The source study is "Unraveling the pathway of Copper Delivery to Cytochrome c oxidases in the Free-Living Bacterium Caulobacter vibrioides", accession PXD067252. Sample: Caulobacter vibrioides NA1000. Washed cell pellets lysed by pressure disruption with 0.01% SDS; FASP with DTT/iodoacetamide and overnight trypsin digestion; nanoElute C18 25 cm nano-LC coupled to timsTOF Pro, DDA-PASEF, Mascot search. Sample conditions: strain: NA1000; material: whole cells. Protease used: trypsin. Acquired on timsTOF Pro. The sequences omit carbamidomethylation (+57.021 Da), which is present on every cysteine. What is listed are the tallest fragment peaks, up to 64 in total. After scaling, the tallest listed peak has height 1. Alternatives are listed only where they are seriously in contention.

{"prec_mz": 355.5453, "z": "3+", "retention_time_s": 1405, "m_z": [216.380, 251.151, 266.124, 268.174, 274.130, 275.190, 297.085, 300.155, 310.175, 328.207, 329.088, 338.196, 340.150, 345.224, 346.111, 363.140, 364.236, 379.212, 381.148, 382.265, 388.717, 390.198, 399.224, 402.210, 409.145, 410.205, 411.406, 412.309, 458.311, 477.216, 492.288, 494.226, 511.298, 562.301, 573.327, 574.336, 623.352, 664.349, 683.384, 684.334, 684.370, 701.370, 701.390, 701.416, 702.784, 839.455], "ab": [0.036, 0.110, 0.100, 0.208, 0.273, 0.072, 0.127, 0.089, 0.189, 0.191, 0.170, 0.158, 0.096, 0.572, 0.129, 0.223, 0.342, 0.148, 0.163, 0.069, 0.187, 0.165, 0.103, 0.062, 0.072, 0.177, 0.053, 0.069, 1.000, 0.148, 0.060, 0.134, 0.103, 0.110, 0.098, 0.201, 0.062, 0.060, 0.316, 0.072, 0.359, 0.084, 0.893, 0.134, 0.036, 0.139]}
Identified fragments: 345.224 y3 +AVR | 458.311 y4 +L | 573.327 y5 +D | 701.390 y6 +Q | 364.236 b3 +LLH | 492.288 b4 +Q | 683.384 y6-H2O | 684.370 y6-NH3 | 251.151 int(LH) | 266.124 int(HQ) | 300.155 int(DLA) | 381.148 int(HQD) | 399.224 int(DLAV)
Possible sequences:
1. LLHQDLAVR (prob. 99%)
Molecular formula: C47H81N15O13 | Monoisotopic mass: 1063.6138 Da | Cleavages seen: 4 of 8 | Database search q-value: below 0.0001 | Protein: Small ribosomal subunit protein uS3 (rpsC, B8H4E0) | Neutral mass: 1063.614 Da